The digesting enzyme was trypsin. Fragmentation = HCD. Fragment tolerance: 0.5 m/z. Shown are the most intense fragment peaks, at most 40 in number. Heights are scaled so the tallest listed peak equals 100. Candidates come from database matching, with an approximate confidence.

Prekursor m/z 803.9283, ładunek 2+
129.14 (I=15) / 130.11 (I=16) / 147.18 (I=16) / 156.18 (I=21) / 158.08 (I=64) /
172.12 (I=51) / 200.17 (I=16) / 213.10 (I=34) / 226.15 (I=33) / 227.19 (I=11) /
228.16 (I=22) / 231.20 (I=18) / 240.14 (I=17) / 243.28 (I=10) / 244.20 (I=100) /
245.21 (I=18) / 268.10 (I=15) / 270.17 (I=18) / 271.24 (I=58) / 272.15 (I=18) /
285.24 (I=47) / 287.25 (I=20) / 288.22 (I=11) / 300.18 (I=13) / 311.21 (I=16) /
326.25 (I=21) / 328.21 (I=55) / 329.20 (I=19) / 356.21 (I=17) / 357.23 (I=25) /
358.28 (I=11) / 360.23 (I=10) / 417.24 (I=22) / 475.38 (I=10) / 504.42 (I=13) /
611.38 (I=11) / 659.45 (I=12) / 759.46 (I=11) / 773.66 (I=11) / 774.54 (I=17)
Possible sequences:
#1 [Carbamyl]-NLGFTEEGIVFLPK, 90%
PTMs: carbamylation on the N-terminus
Theoretical neutral mass: 1605.8403 Da
Precursor mass error: +1.1 ppm
Intensity explained: 47%
Bond coverage: 9 of 13
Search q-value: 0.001
Observed mass: 1605.842 Da
Fragment matches: 129.14 [y1-H2O], 130.11 [a1 or y1-NH3], 147.18 [y1], 158.08 [b1], 226.15 [y2-H2O], 244.20 [y2], 271.24 [b2], 300.18 [a3], 311.21 [b3-NH3], 328.21 [b3], 357.23 [y3], 475.38 [b4], 504.42 [y4], 773.66 [y7]